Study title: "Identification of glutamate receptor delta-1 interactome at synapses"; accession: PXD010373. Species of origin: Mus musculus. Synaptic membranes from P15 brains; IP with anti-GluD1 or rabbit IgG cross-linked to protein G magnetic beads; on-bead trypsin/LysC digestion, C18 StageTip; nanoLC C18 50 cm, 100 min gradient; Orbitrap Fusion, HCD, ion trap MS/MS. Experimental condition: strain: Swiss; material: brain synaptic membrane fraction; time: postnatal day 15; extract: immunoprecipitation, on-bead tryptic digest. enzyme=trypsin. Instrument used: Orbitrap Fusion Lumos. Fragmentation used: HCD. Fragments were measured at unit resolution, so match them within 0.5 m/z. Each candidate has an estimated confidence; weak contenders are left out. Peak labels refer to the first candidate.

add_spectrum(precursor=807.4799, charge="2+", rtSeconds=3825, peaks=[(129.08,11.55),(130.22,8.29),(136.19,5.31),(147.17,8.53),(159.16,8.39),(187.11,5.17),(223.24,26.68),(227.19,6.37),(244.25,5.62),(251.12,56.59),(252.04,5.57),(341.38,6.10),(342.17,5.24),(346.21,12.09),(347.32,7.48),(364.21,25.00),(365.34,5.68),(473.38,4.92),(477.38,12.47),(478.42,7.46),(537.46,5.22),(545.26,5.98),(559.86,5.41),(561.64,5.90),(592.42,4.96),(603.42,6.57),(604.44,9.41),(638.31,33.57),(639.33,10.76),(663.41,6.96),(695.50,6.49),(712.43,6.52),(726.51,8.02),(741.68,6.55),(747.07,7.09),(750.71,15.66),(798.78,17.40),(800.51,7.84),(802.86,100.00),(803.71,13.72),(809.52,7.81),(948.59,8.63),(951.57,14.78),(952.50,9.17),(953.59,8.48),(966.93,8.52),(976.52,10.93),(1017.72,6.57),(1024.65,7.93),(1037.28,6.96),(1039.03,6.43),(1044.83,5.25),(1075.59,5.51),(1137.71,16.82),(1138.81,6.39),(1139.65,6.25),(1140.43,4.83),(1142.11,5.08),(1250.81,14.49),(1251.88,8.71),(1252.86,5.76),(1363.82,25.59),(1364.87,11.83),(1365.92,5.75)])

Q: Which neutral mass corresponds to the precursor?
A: The neutral mass is 1612.945 Da, from (m/z − 1.00728) × 2.

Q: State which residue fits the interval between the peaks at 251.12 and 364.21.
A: The gap is 113.09, which matches leucine or isoleucine (L/I), residue mass 113.08.

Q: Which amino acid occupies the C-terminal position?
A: K = lysine.

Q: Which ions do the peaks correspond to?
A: y1 147.17, y6 638.31, y9 951.57, y10 1137.71, y11 1250.81, y12 1363.82, b2 251.12, b3 364.21, b4 477.38, b5 663.41, b6 750.71, b8 976.52, y1-H2O 129.08, b3-H2O 346.21, a2 223.24, a8 948.59, parent-H2O(2+) 798.78, Imm-W 159.16, b3 13C 365.34, y6 13C 639.33, y9 13C 952.50, y10 13C 1138.81, y11 13C 1251.88, y12 13C 1364.87

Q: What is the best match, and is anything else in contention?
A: HLILWSLLPGHTVK
Estimated confidence: high, 99%

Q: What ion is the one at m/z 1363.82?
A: m/z 1363.82 is labelled y12, which refers to the last 12 residues (ILWSLLPGHTVK), charge 1+.